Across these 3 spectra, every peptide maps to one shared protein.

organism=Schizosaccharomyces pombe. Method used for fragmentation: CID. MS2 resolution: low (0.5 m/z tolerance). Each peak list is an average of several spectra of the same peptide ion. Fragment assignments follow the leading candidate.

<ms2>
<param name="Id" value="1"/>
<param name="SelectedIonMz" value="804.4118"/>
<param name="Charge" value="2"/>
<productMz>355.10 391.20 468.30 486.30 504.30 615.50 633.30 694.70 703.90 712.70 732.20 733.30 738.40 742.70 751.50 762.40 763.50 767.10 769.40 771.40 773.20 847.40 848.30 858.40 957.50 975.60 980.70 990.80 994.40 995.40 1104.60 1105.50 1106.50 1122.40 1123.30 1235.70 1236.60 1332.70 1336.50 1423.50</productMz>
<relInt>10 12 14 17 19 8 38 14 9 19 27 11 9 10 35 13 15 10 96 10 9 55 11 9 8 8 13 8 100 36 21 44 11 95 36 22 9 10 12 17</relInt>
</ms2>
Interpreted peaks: 391.20 (y3), 504.30 (y4), 633.30 (y5), 732.20 (y6), 847.40 (y7), 994.40 (y8), 1122.40 (y9), 1235.70 (y10), 1336.50 (y11), 1423.50 (y12), 712.70 (y12^2), 486.30 (b5), 975.60 (b9), 1104.60 (b10), 1332.70 (b12), 1105.50 (y9-NH3), 355.10 (b4-H2O), 468.30 (b5-H2O), 858.40 (b8-H2O), 957.50 (b9-H2O), 733.30 (y6 13C), 848.30 (y7 13C), 995.40 (y8 13C), 1106.50 (y9-NH3 13C), 1123.30 (y9 13C), 1236.60 (y10 13C)
First choice: IASTLQFDVELDEK (0.99)

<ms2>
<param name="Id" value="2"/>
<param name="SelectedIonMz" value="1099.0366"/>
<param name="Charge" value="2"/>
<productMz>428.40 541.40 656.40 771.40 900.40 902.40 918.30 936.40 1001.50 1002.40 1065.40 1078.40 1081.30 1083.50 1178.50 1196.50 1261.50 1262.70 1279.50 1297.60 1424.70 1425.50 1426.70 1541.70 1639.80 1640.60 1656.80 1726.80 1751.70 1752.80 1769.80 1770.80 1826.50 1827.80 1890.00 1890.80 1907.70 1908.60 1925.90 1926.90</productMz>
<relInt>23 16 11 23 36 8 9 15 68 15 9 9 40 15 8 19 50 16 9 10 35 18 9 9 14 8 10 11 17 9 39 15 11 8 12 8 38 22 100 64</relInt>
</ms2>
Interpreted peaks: 428.40 (y4), 541.40 (y5), 656.40 (y6), 771.40 (y7), 900.40 (y8), 1001.50 (y9), 1261.50 (y11), 1424.70 (y12), 1639.80 (y14), 1726.80 (y15), 936.40 (b8), 1083.50 (b9), 1196.50 (b10), 1297.60 (b11), 1426.70 (b12), 1541.70 (b13), 1656.80 (b14), 1769.80 (b15), 1925.90 (b17), 918.30 (b8-H2O), 1065.40 (b9-H2O), 1178.50 (b10-H2O), 1751.70 (b15-H2O), 1002.40 (y9 13C), 1262.70 (y11 13C), 1425.50 (y12 13C), 1770.80 (b15 13C), 1926.90 (b17 13C)
First choice: IEDLSSQYFLTEDDIGVPR (0.99)

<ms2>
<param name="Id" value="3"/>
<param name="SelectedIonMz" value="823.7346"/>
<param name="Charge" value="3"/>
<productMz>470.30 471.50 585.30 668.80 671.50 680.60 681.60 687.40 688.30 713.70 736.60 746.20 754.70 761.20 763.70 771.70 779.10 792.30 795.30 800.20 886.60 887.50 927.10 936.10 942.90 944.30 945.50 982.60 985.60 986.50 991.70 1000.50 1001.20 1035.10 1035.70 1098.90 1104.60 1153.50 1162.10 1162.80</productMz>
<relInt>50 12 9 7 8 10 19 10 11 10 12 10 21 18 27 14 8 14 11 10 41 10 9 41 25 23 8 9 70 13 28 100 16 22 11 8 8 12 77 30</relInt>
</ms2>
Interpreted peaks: 470.30 (y4), 585.30 (y5), 800.20 (y7), 944.30 (y9), 886.60 (y16^2), 936.10 (y17^2), 985.60 (y18^2), 1035.10 (y19^2), 1098.90 (y20^2), 795.30 (b8), 763.70 (b14^2), 792.30 (b15^2), 942.90 (b18^2), 1000.50 (b19^2), 1162.10 (b22^2)
First choice: GNTQVVVPHLTESYGSSQDPPEK (0.99)

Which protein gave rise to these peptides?
Ubiquitin-activating enzyme E1 1 (ptr3, O94609).

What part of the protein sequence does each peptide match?
IEDLSSQYFLTEDDIGVPR (74-92), IASTLQFDVELDEK (328-341), GNTQVVVPHLTESYGSSQDPPEK (566-588).

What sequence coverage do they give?
Sequence coverage is 6% (56 of 1012 residues).